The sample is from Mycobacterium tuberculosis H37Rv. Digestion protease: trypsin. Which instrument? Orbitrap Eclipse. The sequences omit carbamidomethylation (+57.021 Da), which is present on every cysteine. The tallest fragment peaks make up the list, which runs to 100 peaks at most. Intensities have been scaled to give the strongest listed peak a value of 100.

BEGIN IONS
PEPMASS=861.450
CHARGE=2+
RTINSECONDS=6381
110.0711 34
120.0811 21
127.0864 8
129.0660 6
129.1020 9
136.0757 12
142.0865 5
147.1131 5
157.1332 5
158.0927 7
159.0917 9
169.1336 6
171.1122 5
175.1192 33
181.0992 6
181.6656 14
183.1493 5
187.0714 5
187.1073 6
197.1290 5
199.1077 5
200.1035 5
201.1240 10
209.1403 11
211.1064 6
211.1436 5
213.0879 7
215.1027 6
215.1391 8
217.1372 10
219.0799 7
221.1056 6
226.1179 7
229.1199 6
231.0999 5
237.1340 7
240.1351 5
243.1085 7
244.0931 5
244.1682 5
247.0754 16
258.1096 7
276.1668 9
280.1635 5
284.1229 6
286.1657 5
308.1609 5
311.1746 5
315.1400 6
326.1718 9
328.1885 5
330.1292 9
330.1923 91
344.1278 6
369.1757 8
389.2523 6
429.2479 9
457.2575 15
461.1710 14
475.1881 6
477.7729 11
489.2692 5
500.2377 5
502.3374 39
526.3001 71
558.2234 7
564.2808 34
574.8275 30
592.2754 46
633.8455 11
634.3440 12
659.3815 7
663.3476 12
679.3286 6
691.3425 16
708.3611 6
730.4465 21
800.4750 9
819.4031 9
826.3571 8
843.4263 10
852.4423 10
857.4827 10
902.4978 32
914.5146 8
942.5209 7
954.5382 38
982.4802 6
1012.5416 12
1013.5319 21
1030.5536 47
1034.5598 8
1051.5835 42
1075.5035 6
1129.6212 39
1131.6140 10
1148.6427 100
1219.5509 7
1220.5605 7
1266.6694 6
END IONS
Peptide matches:
* MDVDLPPPGPLTSGGLR - almost certain, 99%
PTMs: none | Share of listed intensity explained: 32% | Organism: Mycobacterium tuberculosis
Matched peaks:
y1-NH3: 158.0927
y1: 175.1192
a2: 219.0799
b2: 247.0754
int. DLP: 326.1718
int. VDL: 328.1885
int. DVD: 330.1292
y9 2+: 429.2479
b4: 461.1710
y10 2+: 477.7729
y11 2+: 526.3001
y12 2+: 574.8275
precursor-H2O 2+: 852.4423
y9: 857.4827
y10: 954.5382
y11-NH3: 1034.5598
y11: 1051.5835
y12-NH3: 1131.6140
y12: 1148.6427